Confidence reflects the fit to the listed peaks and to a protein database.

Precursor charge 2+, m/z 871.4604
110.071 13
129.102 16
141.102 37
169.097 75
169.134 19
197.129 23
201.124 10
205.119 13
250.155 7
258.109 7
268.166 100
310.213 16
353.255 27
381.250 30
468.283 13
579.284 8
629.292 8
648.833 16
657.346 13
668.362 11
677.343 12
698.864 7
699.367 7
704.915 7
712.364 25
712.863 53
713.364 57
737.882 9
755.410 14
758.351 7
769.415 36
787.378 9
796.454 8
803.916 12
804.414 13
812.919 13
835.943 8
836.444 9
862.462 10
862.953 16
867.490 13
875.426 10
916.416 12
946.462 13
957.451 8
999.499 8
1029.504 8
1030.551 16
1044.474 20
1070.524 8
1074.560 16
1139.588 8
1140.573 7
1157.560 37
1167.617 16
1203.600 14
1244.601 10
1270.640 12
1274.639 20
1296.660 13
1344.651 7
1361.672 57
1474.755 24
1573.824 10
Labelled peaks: y2 +SV (205.119), y6 (712.364), y7 +Y (875.426), y8 +A (946.462), y9 +K (1074.560), y10 +E (1203.600), y11 +A (1274.639), y12 +S (1361.672), y13 +I (1474.755), y13²⁺ (737.882), y14 +V (1573.824), y15²⁺ +P (835.943), b2 +AP (169.097), b3 +V (268.166), b4 +I (381.250), b5 +S (468.283), b7 +AE (668.362), b8 +K (796.454), b9 +A (867.490), b10 +Y (1030.551), b11 +H (1167.617), b12 +E (1296.660), b12²⁺ (648.833), b13²⁺ +Q (712.863), b15²⁺ +LS (812.919), y12-NH3 (1344.651), b3-H2O (250.155), b15-H2O²⁺ (803.916), b15-NH3²⁺ (804.414), a2 (141.102), a4 (353.255), parent-H2O²⁺ (862.462), parent-NH3²⁺ (862.953), internal PV-CO (169.134), internal PV (197.129), internal IS (201.124), internal EQ (258.109), internal PVI (310.213), Imm-H (110.071), b13²⁺+i (713.364), y15²⁺+i (836.444)
Suggested sequence: APVISAEKAYHEQLSV
Est. probability: 0.99
Mods: none
Chemical formula: C78H124N20O25
Precursor error: +0.9 ppm
Matched intensity: 76%
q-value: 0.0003
Precursor neutral mass: 1740.906 Da

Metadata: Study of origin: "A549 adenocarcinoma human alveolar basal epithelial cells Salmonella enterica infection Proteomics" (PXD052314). The study covers Escherichia coli and Homo sapiens. The experiment did not involve protease digestion of the sample. For these measurements the instrument was Orbitrap Exploris 480 and fragmentation was done by HCD.